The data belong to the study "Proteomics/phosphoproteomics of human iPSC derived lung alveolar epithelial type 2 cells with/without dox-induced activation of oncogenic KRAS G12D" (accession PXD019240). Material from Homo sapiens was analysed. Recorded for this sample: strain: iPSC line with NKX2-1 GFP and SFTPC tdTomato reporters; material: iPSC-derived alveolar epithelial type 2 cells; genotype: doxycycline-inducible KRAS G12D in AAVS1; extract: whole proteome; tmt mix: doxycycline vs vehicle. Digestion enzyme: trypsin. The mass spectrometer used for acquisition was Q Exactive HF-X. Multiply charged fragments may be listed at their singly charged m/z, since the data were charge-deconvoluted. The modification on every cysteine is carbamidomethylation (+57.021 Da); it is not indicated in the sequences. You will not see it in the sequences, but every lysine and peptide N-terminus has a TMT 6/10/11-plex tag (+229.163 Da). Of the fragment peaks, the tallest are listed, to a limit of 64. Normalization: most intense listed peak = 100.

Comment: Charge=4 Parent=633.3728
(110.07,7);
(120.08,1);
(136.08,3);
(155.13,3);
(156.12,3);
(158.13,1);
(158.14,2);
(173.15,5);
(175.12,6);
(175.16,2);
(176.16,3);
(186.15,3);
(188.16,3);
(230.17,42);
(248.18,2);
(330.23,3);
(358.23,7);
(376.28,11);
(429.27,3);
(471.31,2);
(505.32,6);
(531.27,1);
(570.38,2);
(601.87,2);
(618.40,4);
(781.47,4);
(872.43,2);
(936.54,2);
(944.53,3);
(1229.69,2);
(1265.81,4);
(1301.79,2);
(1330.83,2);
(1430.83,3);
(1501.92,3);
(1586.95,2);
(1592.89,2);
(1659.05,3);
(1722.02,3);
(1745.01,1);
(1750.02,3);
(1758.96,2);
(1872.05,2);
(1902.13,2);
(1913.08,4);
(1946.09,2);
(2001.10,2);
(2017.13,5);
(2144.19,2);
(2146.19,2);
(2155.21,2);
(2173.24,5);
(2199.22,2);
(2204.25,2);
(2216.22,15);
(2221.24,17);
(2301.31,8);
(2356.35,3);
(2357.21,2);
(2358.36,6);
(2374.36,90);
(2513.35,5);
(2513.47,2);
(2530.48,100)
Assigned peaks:
y1 +K: 376.28
y2 +E: 505.32
y3 +I: 618.40
y4 +Y: 781.47
y5 +Y: 944.53
y6 +K: 1301.79
y7 +K: 1659.05
y9 +NE: 1902.13
y12 +AAE: 2173.24
b1 +Q: 358.23
b2 +A: 429.27
b6: 872.43
b7 +K: 1229.69
b8 +K: 1586.95
b9 +Y: 1750.02
b10 +Y: 1913.08
b12 +IE: 2155.21
a1: 330.23
a9: 1722.02
precursor: 2530.48
Y immonium: 136.08
cleaved tag: 230.17
Match: QAAENEKKYYIEK, probability 99%
Elemental formula: C104[13C]16H192N22[15N]4O32
Calculated mass: 2529.4614 Da
Precursor mass error: +0.3 ppm
Bonds covered: 10 of 12
Protein match: Zinc transporter ZIP10 (SLC39A10, Q9ULF5)
Order not shown by the fragments: A3-E4, N5-E6